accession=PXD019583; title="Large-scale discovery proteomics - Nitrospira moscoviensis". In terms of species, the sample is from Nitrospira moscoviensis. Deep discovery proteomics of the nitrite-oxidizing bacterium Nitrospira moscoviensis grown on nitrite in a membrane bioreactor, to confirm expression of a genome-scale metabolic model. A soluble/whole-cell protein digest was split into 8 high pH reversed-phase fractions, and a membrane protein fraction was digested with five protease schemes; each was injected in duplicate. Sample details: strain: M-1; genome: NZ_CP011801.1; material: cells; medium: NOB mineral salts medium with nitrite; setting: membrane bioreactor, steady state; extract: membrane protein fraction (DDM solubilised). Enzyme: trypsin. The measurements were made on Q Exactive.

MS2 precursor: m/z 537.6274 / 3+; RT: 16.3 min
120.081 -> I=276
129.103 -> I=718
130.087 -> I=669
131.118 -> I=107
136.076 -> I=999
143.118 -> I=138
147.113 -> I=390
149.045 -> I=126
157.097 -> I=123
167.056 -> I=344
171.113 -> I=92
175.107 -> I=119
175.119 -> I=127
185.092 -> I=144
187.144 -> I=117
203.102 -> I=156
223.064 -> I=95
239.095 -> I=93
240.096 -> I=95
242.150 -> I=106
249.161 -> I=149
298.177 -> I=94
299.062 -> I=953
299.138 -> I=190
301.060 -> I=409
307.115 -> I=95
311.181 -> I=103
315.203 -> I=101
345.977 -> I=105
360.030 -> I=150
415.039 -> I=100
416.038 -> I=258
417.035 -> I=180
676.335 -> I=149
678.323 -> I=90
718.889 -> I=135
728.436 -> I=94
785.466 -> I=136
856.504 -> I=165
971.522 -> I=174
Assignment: TQREYFLREQLK (probable, 90%)
Modifications: none | Precursor error: +1.7 ppm | Share of listed intensity explained: 37% | Bonds covered: 3 of 11 | Source protein: Lon protease (lon, A0A0K2GGH6) | Precursor neutral mass: 1609.860 Da
Matched peaks:
ion	m/z
immonium F	120.08
y1-18	129.10
y1-17	130.09
immonium Y	136.08
y1	147.11
b10^2	676.34
b5	678.32
Probably mixed in: TTIYYDAGTGRVPAK (3+, m/z 538.28): b2 203.10, y3 315.20, y7 728.44, y8 785.47, y9 856.50, y10 971.52